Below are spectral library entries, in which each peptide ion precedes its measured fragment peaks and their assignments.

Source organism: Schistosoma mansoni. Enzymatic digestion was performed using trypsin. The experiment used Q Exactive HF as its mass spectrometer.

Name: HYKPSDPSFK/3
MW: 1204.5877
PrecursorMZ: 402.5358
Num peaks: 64
84.044 12
84.081 89 immonium K-NH3
85.029 4
86.097 58
87.055 3
88.039 4 immonium D
101.071 5
110.071 79 immonium H
112.087 4
115.086 9
116.070 6
120.081 67 immonium F
129.102 100 y(1)-H2O
130.086 33 y(1)-NH3
136.075 4 immonium Y
147.112 35 y(1)
158.092 5
167.080 11 int. PS-H2O
173.128 3
175.119 28
185.091 16 int. PS
198.707 4
198.717 3
201.123 5
203.102 6
207.112 5
209.091 4
226.118 4
271.176 5
273.134 23 a(2)
276.170 3 y(2)-H2O
282.108 4 int. PSD-H2O
288.204 3
292.165 4 int. YK
294.180 19 y(2)
300.118 10 int. PSD
301.129 35 b(2)
313.185 6 int. KPS
363.202 3 y(3)-H2O
364.671 5 b(6)^2
381.213 15 y(3)
385.219 15
411.211 5 b(3)-H2O
429.223 5 b(3)
460.253 4 y(4)-H2O
478.266 75 y(4)
498.246 5
526.238 4
530.892 3
554.340 17
591.276 5
595.297 5 b(5)-H2O
612.296 3
624.255 6
680.326 6 y(6)
691.360 4
727.354 4
728.333 8 b(6)
777.377 17 y(7)
780.334 6
781.450 6
830.370 5
1135.691 4
1154.587 4
Confidence: high

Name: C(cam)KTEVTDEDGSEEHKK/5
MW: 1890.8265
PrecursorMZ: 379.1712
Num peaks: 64
145.060 18
147.112 51 y(1)
147.221 8
170.173 7
170.563 10
171.076 14
183.112 11
189.087 23
199.071 17
203.103 10
206.476 8
209.070 8
213.161 8
214.082 9
217.081 69
219.778 8
221.103 14
231.097 14
248.691 9
249.098 11
257.196 14 y(2)-H2O
259.020 9
266.161 48
267.109 20
272.107 13 b(2)-NH3
275.207 41 y(2)
280.306 8
284.955 15
289.133 43 b(2)
295.652 15
303.362 9
326.674 9 y(5)-H2O^2
335.099 12
355.143 11
357.094 10
360.130 11
369.494 10
390.179 14 b(3)
395.205 10 int. EHK
401.608 11
401.634 23
401.661 19
401.702 14
404.120 21
412.267 30 y(3)
505.165 14
506.234 12
519.222 100 b(4)
523.301 12 y(4)-H2O
531.288 17
541.309 47 y(4)
600.279 15 b(5)-H2O
618.292 51 b(5)
652.342 18 y(5)-H2O
670.350 36 y(5)
701.324 14 b(6)-H2O
742.794 16
754.609 14
800.688 18
827.530 15
897.701 15
1267.996 19
1606.531 66
1606.758 47
Confidence: high